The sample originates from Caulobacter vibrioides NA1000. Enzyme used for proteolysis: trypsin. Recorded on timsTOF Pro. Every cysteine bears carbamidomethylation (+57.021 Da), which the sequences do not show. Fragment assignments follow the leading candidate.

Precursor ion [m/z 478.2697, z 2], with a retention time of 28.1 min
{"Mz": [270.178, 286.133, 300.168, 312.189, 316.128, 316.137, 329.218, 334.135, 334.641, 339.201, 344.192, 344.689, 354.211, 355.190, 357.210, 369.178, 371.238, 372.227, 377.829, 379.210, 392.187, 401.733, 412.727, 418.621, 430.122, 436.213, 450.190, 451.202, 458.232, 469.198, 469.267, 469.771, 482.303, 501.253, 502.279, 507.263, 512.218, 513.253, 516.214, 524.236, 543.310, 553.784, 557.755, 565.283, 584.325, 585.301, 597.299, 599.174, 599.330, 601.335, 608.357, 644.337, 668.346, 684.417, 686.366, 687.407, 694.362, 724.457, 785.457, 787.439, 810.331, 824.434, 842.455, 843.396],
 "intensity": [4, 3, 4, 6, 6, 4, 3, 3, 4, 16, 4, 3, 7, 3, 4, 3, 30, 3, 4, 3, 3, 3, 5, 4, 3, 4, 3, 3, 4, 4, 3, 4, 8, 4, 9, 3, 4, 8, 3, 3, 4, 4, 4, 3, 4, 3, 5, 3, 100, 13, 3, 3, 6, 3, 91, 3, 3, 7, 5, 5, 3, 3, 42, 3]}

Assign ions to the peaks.
371.238: y3, 502.279: y4, 599.330: y5, 300.168: y5++, 686.366: y6, 842.455: y8, 270.178: b3, 357.210: b4, 585.301: b6, 354.211: y3-NH3, 668.346: y6-H2O, 824.434: y8-H2O, 412.727: y8-H2O++, 339.201: b4-H2O, 329.218: a4, 469.267: p-H2O++, 316.128: internal SPM

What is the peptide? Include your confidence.
LGVSPMPVR (0.99)

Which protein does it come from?
GntR-family transcriptional regulator (CCNA_03244, A0A0H3CBW0), residues 45 to 53.

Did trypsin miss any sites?
Missed sites: 0.

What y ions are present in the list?
y3, y4, y5, y6 and y8.

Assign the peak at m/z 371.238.
What appears at m/z 371.238 is y3, namely the last 3 residues (PVR), charge 1+.